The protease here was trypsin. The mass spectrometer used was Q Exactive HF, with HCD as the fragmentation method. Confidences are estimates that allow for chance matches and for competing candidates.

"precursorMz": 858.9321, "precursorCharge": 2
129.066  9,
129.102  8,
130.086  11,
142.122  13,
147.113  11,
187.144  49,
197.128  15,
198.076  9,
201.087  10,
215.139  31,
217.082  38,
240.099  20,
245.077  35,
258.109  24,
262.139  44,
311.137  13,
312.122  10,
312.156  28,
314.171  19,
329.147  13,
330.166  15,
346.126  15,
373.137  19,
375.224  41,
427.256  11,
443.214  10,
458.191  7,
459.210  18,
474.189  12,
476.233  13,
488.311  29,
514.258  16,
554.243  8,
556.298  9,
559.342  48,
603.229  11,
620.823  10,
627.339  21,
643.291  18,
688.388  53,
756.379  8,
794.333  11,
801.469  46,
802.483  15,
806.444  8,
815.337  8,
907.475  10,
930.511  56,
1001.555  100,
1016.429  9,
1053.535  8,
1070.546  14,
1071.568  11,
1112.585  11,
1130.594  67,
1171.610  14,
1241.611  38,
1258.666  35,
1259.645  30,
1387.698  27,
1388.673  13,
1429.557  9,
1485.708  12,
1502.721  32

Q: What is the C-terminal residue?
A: That is lysine (K).

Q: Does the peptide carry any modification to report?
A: No, none.

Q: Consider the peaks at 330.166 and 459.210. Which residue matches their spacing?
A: Here the gap is 129.044, a match for glutamate (E) with its residue mass of 129.043.

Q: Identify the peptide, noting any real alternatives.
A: LTDEQEAEIEALLDK
Posterior probability: 99%
Other candidates: none

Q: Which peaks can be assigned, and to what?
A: 129.102 y1-H2O, 130.086 y1-NH3, 147.113 y1, 187.144 a2, 197.128 b2-H2O, 201.087 internal-EA, 215.139 b2, 217.082 internal-TD, 240.099 internal-EQ-H2O, 245.077 internal-DE, 258.109 internal-EQ, 262.139 y2, 311.137 internal-QEA-H2O, 312.156 b3-H2O, 314.171 internal-AEI, 329.147 internal-QEA, 330.166 b3, 346.126 internal-TDE, 373.137 internal-DEQ, 375.224 y3, 427.256 internal-IEAL, 443.214 internal-EAEI, 458.191 internal-EQEA, 459.210 b4, 488.311 y4, 559.342 y5, 620.823 y11-H2O^2+, 688.388 y6, 801.469 y7, 930.511 y8, 1001.555 y9, 1112.585 y10-H2O, 1130.594 y10, 1387.698 y12, 1485.708 y13-NH3, 1502.721 y13

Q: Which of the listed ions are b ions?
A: b2, b3 and b4.